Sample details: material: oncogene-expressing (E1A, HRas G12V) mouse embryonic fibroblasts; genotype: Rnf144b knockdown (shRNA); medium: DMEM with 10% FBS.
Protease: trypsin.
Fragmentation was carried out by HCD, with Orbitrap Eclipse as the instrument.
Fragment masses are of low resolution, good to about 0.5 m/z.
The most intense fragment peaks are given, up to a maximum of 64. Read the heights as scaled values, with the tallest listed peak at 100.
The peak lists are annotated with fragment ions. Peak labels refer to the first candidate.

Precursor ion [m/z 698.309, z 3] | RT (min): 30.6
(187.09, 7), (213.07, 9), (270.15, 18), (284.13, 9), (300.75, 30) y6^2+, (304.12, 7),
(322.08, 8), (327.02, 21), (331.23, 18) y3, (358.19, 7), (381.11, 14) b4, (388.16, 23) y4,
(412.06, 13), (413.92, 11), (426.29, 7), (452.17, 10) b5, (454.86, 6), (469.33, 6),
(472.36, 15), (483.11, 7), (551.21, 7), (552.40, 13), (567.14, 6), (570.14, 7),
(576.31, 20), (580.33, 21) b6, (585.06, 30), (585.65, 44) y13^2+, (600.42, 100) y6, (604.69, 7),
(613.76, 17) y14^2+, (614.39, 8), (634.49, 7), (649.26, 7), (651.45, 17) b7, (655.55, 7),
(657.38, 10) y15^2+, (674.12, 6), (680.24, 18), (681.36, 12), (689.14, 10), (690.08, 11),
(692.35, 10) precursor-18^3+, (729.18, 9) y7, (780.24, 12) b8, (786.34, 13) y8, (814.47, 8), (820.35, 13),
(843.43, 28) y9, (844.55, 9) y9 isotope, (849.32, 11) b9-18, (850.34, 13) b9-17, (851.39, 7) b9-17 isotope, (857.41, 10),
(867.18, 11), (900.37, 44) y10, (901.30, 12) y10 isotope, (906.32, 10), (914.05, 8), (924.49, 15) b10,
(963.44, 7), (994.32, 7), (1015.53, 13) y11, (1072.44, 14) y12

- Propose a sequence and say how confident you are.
  PAPDAQAESGPGDGGGEPDGGVR - 0.99

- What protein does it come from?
  La-related protein 1 (Larp1, Q6ZQ58), residues 28 to 50.

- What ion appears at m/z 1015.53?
  m/z 1015.53 is assigned as y11, that is, the last 11 residues (DGGGEPDGGVR), charge 1+.

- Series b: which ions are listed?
  b4, b5, b6, b7, b8 and b10.

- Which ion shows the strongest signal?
  m/z 600.42 is assigned as y6, that is, the last 6 residues (PDGGVR), charge 1+.